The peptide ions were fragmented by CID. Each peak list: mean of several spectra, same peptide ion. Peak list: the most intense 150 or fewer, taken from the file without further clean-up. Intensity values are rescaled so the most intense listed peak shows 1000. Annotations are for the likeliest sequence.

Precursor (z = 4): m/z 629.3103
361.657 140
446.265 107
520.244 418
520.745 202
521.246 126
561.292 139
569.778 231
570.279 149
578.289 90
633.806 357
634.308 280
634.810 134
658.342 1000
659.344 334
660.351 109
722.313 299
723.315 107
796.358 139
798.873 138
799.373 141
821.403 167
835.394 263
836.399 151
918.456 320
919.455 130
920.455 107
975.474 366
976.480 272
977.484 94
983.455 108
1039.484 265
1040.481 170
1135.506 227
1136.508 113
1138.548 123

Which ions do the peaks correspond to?
446.265 (y4); 561.292 (y5 +D); 658.342 (y6 +P); 821.403 (y7 +Y); 918.456 (y8 +P); 975.474 (y9 +G); 1135.506 (y10 +C(+57.02)); 722.313 (b6); 361.657 (b6++); 835.394 (b7 +L); 1039.484 (b9 +FG); 520.244 (b9++); 1138.548 (b10 +V); 569.778 (b10++); 633.806 (b11++ +Q); 798.873 (b14++ +IC(+57.02)G); 520.745 (b9++ M+1); 521.246 (b9++ M+2); 570.279 (b10++ M+1); 634.308 (b11++ M+1); 634.810 (b11++ M+2); 659.344 (y6 M+1); 660.351 (y6 M+2); 723.315 (b6 M+1); 799.373 (b14++ M+1); 836.399 (b7 M+1); 919.455 (y8 M+1); 920.455 (y8 M+2); 976.480 (y9 M+1); 977.484 (y9 M+2); 1040.481 (b9 M+1); 1136.508 (y10 M+1)

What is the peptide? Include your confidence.
RHPSEDLFGVQIC(+57.02)GPYPDTVAR
Confidence: very strong, 99%
Next best: nothing close